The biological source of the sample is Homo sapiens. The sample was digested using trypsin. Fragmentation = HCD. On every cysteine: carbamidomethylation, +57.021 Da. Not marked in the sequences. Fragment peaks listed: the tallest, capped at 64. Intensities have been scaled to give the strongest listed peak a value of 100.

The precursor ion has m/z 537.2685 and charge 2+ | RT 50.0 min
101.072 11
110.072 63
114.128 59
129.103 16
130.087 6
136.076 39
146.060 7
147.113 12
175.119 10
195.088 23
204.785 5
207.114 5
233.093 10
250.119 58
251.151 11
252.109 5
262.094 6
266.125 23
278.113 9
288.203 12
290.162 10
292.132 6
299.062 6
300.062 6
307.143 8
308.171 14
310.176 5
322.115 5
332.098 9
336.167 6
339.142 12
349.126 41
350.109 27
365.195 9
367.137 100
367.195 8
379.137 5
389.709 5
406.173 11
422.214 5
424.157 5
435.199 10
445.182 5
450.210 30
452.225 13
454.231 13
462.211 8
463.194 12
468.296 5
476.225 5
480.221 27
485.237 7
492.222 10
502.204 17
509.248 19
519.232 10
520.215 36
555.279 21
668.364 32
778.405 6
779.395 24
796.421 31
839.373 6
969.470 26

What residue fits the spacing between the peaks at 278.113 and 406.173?
A difference of 128.060 is observed; it matches glutamine (Q), residue mass 128.059.

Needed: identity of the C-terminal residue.
Lysine, symbol K.

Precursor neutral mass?
1072.522 Da, calculated as (m/z − 1.00728) × 2.

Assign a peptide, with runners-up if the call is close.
{"NYQLTSGYK": 0.99}

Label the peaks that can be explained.
250.119 → a2
136.076 → imm(Y)
668.364 → y6
796.421 → y7
779.395 → y7-NH3
555.279 → y5
129.103 → y1-H2O
454.231 → y4
147.113 → y1
101.072 → imm(Q)
406.173 → b3
278.113 → b2
367.195 → y3
778.405 → y7-H2O
130.087 → y1-NH3
310.176 → y2
389.709 → y7-H2O(2+)

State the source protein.
Ryanodine receptor 2 (RYR2, Q92736), residues 969 to 977.